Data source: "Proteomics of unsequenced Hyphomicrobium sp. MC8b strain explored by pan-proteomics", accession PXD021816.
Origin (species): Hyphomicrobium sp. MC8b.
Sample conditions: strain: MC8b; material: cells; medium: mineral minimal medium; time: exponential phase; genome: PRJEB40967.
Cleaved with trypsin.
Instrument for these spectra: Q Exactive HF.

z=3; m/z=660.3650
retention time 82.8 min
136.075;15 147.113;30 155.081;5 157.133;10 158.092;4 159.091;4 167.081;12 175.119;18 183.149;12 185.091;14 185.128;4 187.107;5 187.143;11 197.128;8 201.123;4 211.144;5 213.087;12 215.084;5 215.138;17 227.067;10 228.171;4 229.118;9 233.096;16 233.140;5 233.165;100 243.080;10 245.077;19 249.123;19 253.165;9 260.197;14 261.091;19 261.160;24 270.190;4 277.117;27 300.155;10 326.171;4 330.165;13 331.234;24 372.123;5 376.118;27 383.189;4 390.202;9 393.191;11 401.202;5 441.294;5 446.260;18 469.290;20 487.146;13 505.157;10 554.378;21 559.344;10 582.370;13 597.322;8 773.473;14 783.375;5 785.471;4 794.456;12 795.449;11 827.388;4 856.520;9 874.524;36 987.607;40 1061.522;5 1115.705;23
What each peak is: y_1 (147.113), y_2 (260.197), y_3 (331.234), y_4 (446.260), y_5 (559.344), y_7 (773.473), y_8 (874.524), y_9 (987.607), y_10 (1115.705), y_14(2+) (795.449), b_2 (261.160), b_3 (390.202), y_8-18 (856.520), a_2 (233.165), int. AL-28 (157.133), int. AL (185.128), int. LT-28 (187.143), int. LT-18 (197.128), int. LD-28 (201.123), int. LT (215.138), int. ED-18 (227.067), int. VK (228.171), int. LD (229.118), int. EM-28 (233.096), int. EM-18 (243.080), int. ED (245.077), int. FE-28 (249.123), int. EM (261.091), int. FE (277.117), int. LDA (300.155), int. TLD (330.165), int. MED (376.118), int. TLDA (401.202), int. EMED (505.157)
Call: LFEMEDVKLTITLDALK [99%]
Modified residues: none
Monoisotopic mass: 1978.0697 Da
Precursor mass error: +1.8 ppm
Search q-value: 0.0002
Protein: ATP-dependent Clp protease ATP-binding subunit ClpX (clpX, N0B361)
Residues: 332-348